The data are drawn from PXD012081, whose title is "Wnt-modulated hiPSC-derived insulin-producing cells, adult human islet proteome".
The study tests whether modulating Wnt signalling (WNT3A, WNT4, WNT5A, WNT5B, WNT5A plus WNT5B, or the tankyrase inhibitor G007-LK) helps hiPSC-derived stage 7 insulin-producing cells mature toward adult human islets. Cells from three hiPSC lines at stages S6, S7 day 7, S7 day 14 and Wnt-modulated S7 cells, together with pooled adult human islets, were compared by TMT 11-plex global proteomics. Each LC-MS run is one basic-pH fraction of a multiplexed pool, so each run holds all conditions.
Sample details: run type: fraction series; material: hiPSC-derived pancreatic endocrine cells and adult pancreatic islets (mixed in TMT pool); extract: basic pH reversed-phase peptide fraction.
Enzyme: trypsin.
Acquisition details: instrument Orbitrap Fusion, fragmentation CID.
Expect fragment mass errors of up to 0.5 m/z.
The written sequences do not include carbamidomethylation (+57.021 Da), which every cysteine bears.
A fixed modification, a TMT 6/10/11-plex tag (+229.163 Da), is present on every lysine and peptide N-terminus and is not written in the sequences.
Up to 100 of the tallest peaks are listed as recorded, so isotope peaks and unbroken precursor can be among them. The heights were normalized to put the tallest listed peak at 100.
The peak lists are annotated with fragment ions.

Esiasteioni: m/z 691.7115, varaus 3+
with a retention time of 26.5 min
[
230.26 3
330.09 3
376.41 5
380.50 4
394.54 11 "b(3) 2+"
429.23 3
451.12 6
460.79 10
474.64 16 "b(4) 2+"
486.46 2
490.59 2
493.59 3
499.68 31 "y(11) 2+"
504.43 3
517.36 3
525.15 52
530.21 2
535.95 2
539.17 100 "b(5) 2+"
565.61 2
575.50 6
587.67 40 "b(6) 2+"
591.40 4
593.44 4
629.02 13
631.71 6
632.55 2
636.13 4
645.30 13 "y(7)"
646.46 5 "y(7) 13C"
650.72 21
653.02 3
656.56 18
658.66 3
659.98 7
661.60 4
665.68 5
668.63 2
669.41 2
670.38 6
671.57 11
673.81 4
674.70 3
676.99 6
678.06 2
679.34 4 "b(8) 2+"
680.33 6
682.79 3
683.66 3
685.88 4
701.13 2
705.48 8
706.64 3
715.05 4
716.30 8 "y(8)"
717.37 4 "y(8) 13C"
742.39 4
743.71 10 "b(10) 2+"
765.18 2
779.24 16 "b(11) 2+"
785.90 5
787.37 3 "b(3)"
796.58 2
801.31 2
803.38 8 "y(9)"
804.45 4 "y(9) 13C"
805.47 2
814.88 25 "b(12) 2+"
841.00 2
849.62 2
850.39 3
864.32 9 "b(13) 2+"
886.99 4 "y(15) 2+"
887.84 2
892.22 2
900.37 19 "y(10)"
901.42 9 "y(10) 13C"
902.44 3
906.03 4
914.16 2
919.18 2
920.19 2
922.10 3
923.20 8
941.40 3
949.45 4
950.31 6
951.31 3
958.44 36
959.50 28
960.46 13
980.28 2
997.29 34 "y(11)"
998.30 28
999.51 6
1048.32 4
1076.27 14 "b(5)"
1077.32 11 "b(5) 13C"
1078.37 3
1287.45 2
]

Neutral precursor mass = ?
A neutral mass of 2072.113 Da follows from (m/z − 1.00728) × 3.

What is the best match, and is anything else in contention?
AKECEPPSAGAAVTAR
ID confidence: 0.99
Could also be: none